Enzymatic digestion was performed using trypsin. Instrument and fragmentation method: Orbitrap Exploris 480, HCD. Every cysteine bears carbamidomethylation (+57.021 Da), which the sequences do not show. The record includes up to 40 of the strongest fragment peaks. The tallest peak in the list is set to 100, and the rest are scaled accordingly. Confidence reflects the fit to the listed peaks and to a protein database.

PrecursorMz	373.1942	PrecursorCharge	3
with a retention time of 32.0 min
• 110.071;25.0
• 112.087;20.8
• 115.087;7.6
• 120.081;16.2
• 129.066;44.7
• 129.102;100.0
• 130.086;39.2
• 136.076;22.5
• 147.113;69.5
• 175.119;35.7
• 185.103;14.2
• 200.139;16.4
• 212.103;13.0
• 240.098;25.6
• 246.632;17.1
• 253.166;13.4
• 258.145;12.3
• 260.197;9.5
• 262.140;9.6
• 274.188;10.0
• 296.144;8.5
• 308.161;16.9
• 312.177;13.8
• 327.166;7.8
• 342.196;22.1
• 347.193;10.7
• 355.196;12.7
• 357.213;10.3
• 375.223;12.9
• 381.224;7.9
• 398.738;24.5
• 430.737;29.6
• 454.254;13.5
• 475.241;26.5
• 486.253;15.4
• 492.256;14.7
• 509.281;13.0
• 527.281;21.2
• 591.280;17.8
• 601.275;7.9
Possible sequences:
1. EQLRPM(ox)AEK, probability 99%
Elemental formula: C46H80N14O16S | Theoretical neutral mass: 1116.5597 Da | Explained intensity: 49% | Neutral mass: 1116.561 Da
Interpreted peaks:
• 110.071;25.0 n/a
• 112.087;20.8 immonium R-NH3
• 115.087;7.6 n/a
• 120.081;16.2 n/a
• 129.066;44.7 n/a
• 129.102;100.0 y1-H2O
• 130.086;39.2 y1-NH3
• 136.076;22.5 n/a
• 147.113;69.5 y1
• 175.119;35.7 n/a
• 185.103;14.2 n/a
• 200.139;16.4 n/a
• 212.103;13.0 n/a
• 240.098;25.6 b2-H2O
• 246.632;17.1 n/a
• 253.166;13.4 n/a
• 258.145;12.3 y2-H2O
• 260.197;9.5 n/a
• 262.140;9.6 n/a
• 274.188;10.0 n/a
• 296.144;8.5 y5²⁺
• 308.161;16.9 n/a
• 312.177;13.8 n/a
• 327.166;7.8 n/a
• 342.196;22.1 n/a
• 347.193;10.7 y3
• 355.196;12.7 n/a
• 357.213;10.3 n/a
• 375.223;12.9 n/a
• 381.224;7.9 n/a
• 398.738;24.5 y7-CH4SO²⁺
• 430.737;29.6 y7²⁺
• 454.254;13.5 n/a
• 475.241;26.5 n/a
• 486.253;15.4 y8-NH3²⁺
• 492.256;14.7 n/a
• 509.281;13.0 b4-H2O
• 527.281;21.2 y5-CH4SO
• 591.280;17.8 y5
• 601.275;7.9 n/a